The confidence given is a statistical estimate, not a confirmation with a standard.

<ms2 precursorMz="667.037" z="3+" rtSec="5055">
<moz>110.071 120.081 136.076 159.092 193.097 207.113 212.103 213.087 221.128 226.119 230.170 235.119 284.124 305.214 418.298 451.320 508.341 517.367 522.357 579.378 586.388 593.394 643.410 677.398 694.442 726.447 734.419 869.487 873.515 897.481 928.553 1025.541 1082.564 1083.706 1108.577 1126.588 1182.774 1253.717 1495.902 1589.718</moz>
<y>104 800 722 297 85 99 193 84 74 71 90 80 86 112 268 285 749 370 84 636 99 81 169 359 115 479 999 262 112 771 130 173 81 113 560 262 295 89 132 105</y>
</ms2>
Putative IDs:
1. (+304.21)-LVC(+57.02)GYQTFFAGK(+304.21) (prob. 99%)
Mods: a TMTpro tag on the N-terminus, carbamidomethylation on C3 and a TMTpro tag on K12; Formula: C81[13C]14H145N17[15N]4O23S; Monoisotopic mass: 1998.0894 Da; Intensity explained: 74%; Bond coverage: 11 of 11; Neutral mass: 1998.089 Da; Stretches of unproven order: none
Annotated peaks:
451.320: y1
508.341: y2
579.378: y3
726.447: y4
873.515: y5
418.298: b1
517.367: b2
677.398: b3
734.419: b4
897.481: b5
1025.541: b6
1126.588: b7
1108.577: b7-H2O
869.487: a5
120.081: Imm-F
136.076: Imm-Y
305.214: intact tag

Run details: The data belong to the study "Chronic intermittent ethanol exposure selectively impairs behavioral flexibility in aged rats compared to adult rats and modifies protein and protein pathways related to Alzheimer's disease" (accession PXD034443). The material is from Rattus norvegicus. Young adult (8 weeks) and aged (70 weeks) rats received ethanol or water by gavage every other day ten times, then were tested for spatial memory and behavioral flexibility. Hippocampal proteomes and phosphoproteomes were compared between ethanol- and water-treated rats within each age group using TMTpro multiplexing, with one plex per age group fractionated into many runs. Conditions of this sample: material: hippocampus; time: aged (70 weeks old at start); tmt mix: ethanol gavage and water gavage rats; fraction: 22. The sample was digested using trypsin. The instrument was Q Exactive HF.